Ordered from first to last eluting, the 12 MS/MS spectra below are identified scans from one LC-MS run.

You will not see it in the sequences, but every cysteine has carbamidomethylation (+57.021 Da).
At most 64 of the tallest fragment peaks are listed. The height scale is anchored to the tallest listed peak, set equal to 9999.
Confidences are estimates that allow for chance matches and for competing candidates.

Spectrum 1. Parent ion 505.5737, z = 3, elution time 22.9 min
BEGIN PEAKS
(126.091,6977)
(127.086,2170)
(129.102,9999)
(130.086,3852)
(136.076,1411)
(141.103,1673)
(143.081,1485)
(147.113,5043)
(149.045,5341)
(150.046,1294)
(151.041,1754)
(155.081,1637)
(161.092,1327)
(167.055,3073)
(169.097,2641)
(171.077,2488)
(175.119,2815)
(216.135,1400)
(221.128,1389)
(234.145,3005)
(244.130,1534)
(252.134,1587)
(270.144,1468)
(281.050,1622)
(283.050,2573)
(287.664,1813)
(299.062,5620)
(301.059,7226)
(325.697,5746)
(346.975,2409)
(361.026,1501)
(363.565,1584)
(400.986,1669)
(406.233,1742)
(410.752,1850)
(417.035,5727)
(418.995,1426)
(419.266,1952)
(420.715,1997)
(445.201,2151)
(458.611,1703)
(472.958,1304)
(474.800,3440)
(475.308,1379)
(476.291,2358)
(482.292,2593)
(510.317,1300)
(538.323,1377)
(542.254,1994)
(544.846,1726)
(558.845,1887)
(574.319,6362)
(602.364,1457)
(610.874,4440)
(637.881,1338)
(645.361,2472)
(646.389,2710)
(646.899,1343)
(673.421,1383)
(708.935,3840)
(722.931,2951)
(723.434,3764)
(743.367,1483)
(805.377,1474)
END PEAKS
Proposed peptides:
  KSDNPPASDADLER 0.90
Ions assigned: {"y1": 175.119, "b2": 216.135, "b4": 445.201, "b5": 542.254, "y7": 805.377}

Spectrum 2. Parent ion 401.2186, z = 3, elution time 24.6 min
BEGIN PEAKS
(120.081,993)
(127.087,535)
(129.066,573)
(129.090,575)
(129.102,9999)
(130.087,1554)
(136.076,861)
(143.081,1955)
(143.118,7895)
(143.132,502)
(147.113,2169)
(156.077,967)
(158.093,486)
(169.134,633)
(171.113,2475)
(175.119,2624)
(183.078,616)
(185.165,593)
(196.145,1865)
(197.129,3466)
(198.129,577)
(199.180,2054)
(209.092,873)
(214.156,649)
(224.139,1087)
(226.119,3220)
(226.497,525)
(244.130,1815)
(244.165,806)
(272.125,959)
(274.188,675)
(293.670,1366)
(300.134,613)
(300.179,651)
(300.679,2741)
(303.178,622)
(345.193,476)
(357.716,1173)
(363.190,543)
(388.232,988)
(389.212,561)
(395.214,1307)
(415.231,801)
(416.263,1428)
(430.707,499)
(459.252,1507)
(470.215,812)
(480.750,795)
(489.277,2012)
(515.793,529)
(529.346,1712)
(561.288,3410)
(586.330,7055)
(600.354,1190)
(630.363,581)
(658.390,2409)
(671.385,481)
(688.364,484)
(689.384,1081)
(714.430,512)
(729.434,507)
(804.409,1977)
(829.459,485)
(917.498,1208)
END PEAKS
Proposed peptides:
  QLMDKPTNVR 0.99
Ions assigned: {"y1-NH3": 158.093, "y1": 175.119, "a2": 214.156, "b2-H2O": 224.139, "y2": 274.188, "y5^2+": 293.670, "a3": 345.193, "y6^2+": 357.716, "y3": 388.232, "precursor-H2O^3+": 395.214, "y7^2+": 415.231, "y8^2+": 480.750, "y4": 489.277, "y5": 586.330, "y6": 714.430, "y7": 829.459}

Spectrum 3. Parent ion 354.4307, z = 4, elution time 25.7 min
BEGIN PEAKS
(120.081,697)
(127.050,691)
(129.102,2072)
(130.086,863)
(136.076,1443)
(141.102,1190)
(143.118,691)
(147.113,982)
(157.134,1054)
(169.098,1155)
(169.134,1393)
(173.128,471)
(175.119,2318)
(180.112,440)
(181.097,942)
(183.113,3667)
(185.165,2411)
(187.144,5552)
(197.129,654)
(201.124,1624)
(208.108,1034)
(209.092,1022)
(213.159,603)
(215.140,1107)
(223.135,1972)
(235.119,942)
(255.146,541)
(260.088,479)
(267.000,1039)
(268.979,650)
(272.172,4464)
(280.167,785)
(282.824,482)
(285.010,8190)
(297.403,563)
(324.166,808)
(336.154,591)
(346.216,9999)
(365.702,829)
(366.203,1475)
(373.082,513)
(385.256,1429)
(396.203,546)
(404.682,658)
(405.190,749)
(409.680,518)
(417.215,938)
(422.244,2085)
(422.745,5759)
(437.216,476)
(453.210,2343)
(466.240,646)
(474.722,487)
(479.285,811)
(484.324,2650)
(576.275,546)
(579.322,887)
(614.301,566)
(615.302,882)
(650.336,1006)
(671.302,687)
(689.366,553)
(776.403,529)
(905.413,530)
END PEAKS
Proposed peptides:
  EVPALPHHEEEK 0.90
Ions assigned: {"y1-H2O": 129.102, "y1-NH3": 130.086, "y1": 147.113, "a2": 201.124, "y10^4+": 297.403, "y5^2+": 336.154, "y10^3+": 396.203, "y6^2+": 404.682, "y7^2+": 453.210, "y5": 671.302, "y7": 905.413}

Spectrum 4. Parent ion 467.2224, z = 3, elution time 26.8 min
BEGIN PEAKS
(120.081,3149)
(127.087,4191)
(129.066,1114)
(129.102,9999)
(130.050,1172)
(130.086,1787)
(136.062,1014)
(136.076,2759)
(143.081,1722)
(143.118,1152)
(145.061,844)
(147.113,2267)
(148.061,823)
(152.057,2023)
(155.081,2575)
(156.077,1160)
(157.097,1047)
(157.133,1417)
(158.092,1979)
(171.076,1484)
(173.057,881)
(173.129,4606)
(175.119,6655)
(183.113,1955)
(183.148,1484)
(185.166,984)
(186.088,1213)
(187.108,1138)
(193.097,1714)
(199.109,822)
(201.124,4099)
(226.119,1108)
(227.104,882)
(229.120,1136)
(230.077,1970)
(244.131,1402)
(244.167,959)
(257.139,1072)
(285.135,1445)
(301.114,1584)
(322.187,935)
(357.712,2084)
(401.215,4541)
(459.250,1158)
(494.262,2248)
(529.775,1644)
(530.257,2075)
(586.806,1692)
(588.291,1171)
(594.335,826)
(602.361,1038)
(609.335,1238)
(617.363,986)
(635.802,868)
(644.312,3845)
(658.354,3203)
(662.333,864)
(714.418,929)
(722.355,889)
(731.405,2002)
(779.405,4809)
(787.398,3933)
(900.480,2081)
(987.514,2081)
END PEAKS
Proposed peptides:
  HFVGNEQEHFR 0.90
Ions assigned: {"F immonium": 120.081, "y1-NH3": 158.092, "y1": 175.119, "a2": 257.139, "b2": 285.135, "y2": 322.187, "y3": 459.250, "y4": 588.291}
Another precursor seems to contribute: LDNASLEKEPER, 3+, precursor 467.57. Ions: b2 229.120, y3 401.215, y4 530.257, y5 658.354, y6 787.398, y7 900.480, y8 987.514

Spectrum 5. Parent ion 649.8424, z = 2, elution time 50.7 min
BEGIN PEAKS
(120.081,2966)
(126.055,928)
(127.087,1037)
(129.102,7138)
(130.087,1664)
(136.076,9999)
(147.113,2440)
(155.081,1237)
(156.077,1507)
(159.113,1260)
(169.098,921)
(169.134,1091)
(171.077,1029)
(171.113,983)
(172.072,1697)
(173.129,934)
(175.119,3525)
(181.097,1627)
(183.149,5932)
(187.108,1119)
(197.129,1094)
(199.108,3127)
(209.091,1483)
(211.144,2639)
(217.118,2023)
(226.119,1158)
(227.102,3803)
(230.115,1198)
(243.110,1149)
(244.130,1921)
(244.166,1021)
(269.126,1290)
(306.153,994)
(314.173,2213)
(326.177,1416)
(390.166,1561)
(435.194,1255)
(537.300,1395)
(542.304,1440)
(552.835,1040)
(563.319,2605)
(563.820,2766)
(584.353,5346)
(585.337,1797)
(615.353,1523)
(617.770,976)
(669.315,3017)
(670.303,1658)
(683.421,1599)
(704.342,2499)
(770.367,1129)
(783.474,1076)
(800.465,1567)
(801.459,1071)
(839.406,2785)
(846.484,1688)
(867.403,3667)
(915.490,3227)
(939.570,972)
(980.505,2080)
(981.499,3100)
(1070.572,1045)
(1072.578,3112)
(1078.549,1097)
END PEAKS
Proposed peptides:
  EPPEYVPLAQR 0.99
Ions assigned: {"Y immonium": 136.076, "y1": 175.119, "a2": 199.108, "b2-H2O": 209.091, "b2": 227.102, "PEY internal": 390.166, "y5": 584.353, "y6": 683.421, "y7": 846.484, "y9": 1072.578}

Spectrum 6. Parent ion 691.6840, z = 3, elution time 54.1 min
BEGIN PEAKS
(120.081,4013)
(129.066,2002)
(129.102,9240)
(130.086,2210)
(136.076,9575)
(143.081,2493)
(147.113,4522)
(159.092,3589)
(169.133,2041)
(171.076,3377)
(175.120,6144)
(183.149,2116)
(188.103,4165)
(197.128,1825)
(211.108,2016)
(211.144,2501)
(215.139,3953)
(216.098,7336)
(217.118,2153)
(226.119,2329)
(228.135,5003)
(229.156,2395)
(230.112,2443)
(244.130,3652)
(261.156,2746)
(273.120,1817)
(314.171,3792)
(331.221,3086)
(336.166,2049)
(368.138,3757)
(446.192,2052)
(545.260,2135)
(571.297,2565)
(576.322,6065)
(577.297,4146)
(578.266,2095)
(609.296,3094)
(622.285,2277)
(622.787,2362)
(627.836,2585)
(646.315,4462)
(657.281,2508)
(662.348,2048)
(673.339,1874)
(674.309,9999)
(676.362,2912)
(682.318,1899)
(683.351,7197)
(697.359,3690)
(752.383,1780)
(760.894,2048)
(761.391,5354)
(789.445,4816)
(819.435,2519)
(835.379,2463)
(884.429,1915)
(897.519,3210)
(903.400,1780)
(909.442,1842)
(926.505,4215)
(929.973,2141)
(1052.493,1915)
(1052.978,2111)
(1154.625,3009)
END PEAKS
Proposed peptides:
  NTGYVQQQDLHLETATVR 0.90
Ions assigned: {"Y immonium": 136.076, "y1": 175.120, "a2": 188.103, "b2": 216.098, "b3": 273.120, "y6": 676.362, "y12-NH3^2+": 697.359, "y13-H2O^2+": 760.894, "y13-NH3^2+": 761.391, "y7": 789.445, "y14^2+": 819.435, "y8": 926.505, "y10": 1154.625}

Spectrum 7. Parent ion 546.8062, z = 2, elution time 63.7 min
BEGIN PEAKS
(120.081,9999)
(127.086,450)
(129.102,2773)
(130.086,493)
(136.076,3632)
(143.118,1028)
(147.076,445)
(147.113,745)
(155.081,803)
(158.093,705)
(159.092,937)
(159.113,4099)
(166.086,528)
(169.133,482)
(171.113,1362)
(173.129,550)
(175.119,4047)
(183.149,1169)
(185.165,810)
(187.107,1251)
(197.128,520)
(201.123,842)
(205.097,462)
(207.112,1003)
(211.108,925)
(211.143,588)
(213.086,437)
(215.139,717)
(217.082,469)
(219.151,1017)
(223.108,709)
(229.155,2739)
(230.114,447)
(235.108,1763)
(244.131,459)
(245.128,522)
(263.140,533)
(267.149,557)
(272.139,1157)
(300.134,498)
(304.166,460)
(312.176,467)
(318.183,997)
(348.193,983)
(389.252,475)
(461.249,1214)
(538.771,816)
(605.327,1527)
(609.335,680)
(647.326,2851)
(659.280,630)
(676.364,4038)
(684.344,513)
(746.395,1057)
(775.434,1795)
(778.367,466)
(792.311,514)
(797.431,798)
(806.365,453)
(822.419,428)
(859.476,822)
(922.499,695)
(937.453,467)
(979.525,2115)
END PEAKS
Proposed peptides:
  IGFVASELTR 0.99
Ions assigned: {"F immonium": 120.081, "a2": 143.118, "y1-NH3": 158.093, "b2": 171.113, "y1": 175.119, "GFV internal": 304.166, "b3": 318.183, "y3": 389.252, "y5": 605.327, "y6": 676.364, "y7": 775.434, "y8": 922.499, "y9": 979.525}

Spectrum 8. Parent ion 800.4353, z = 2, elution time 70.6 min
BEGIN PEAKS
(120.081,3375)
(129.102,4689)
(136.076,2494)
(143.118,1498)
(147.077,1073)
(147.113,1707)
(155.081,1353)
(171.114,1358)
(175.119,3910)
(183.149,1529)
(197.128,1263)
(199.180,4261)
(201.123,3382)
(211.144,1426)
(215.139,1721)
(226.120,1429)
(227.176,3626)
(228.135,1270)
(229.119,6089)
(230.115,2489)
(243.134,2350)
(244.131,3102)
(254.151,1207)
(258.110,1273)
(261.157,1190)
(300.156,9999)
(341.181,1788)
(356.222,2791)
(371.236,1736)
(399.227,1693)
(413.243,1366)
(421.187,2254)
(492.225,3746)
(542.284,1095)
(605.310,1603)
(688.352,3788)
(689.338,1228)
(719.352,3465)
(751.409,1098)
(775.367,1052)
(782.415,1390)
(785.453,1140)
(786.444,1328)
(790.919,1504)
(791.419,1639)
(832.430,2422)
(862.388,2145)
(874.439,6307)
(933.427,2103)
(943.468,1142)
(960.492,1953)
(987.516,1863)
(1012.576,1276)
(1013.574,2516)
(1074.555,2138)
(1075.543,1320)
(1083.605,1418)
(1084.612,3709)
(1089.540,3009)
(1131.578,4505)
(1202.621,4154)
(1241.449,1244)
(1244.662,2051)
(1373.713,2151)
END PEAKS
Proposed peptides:
  IIELGSLGEGAGGAVTR 0.90
Ions assigned: {"y1": 175.119, "a2": 199.180, "b2": 227.176, "GAV internal": 228.135, "EGA internal": 258.110, "ELG internal": 300.156, "b3": 356.222, "IELG internal": 413.243, "y10": 874.439, "y11": 987.516, "y12": 1074.555, "y13": 1131.578, "y14": 1244.662, "y15": 1373.713}

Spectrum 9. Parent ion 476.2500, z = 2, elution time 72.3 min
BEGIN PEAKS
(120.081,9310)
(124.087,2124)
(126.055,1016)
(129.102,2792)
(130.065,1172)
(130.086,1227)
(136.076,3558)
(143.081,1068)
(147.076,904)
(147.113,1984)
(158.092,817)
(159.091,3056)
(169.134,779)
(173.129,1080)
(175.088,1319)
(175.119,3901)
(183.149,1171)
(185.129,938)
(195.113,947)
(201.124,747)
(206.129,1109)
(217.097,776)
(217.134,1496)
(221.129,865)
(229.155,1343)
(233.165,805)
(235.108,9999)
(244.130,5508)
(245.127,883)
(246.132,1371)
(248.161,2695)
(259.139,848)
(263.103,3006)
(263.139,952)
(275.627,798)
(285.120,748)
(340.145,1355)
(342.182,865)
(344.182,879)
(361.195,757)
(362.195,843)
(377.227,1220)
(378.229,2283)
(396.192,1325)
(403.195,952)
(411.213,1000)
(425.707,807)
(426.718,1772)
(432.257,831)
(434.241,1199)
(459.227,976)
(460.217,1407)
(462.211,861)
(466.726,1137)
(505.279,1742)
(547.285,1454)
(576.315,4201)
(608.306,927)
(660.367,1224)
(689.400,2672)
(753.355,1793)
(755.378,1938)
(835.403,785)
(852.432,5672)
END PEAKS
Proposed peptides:
  DFIAAWTK 0.99
Ions assigned: {"F immonium": 120.081, "y1-H2O": 129.102, "y1-NH3": 130.086, "y1": 147.113, "W immonium": 159.091, "a2": 235.108, "y2": 248.161, "b2": 263.103, "y3": 434.241, "y4": 505.279, "y5": 576.315, "y6": 689.400}

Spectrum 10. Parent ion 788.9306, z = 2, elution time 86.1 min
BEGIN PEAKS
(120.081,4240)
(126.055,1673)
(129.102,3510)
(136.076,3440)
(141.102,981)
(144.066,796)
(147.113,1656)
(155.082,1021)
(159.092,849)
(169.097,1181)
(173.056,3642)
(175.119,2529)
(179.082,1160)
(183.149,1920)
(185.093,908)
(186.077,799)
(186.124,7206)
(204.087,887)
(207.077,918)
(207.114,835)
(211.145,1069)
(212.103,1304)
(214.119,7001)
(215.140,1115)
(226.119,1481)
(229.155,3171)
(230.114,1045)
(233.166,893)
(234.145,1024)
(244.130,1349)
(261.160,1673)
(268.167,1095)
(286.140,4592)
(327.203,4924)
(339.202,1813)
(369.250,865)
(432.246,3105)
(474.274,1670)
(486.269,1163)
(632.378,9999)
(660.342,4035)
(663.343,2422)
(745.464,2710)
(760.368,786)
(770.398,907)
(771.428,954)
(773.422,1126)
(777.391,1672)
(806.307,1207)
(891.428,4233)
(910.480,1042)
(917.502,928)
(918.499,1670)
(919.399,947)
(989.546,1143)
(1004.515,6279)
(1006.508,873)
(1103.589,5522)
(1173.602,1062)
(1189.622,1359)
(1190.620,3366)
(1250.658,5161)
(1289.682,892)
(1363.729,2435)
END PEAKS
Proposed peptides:
  NVLFVINNPEVYR 0.99
Ions assigned: {"F immonium": 120.081, "Y immonium": 136.076, "y1": 175.119, "a2": 186.124, "NP internal": 212.103, "b2": 214.119, "LF-CO internal": 233.166, "LF internal": 261.160, "b3": 327.203, "b4": 474.274, "y5": 663.343, "y6-NH3": 760.368, "y6": 777.391, "y7": 891.428, "y8": 1004.515, "y9": 1103.589, "y10": 1250.658, "y11": 1363.729}

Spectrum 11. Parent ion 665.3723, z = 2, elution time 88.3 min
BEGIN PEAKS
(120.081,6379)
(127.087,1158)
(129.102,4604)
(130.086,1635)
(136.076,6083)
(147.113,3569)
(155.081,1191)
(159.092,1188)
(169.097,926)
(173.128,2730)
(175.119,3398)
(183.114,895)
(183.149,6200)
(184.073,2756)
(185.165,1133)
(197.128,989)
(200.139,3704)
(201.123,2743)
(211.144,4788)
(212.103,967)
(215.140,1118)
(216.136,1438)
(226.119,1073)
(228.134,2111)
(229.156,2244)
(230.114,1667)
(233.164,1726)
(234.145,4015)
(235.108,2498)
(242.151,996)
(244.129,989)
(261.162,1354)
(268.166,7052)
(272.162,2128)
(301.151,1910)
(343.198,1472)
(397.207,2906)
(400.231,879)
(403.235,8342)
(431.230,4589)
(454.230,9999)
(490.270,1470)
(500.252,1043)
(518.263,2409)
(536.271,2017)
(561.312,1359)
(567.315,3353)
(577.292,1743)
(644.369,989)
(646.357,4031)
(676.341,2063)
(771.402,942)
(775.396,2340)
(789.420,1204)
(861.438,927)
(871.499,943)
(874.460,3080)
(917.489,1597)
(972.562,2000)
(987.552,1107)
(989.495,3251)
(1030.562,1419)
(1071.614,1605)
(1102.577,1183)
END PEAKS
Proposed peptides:
  SLAAIVVETAEAR 0.90
Ions assigned: {"a2": 173.128, "y1": 175.119, "b2-H2O": 183.114, "b2": 201.123, "b3": 272.162, "b4": 343.198, "y7": 775.396, "y8": 874.460, "y9": 987.552}

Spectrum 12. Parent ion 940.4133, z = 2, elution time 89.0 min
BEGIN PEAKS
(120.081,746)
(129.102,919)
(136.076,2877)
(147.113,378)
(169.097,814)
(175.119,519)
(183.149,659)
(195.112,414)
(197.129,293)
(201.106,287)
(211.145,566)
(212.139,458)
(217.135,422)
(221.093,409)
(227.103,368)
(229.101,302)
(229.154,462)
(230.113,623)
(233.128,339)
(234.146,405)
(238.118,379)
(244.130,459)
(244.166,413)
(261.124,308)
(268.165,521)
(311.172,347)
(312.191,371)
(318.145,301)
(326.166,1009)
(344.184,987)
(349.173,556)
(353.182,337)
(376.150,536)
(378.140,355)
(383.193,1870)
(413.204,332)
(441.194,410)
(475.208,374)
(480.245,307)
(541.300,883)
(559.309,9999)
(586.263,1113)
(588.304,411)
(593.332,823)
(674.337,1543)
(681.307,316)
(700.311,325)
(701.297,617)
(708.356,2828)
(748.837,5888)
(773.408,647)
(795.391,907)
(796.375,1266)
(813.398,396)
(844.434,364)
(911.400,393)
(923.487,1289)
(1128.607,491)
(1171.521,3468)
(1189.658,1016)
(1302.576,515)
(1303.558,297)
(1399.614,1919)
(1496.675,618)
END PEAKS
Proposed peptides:
  YGYPPMPYDGCLFGSR 0.99
Ions assigned: {"F immonium": 120.081, "Y immonium": 136.076, "y1": 175.119, "b2": 221.093, "GYP internal": 318.145, "PYD internal": 376.150, "y10^2+": 586.263, "y12^2+": 700.311, "PPMPYD internal": 701.297, "y13^2+": 748.837, "y7": 796.375, "y8": 911.400, "y10": 1171.521, "y11": 1302.576, "y12": 1399.614, "y13": 1496.675}

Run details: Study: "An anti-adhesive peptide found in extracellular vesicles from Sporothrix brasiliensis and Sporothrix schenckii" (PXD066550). Sample species: Sporothrix sp. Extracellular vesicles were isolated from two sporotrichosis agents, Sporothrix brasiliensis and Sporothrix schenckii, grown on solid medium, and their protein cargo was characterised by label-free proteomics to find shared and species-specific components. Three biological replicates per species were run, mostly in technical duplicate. Peptides were generated by digestion with trypsin. Acquisition: HCD on Orbitrap Exploris 480.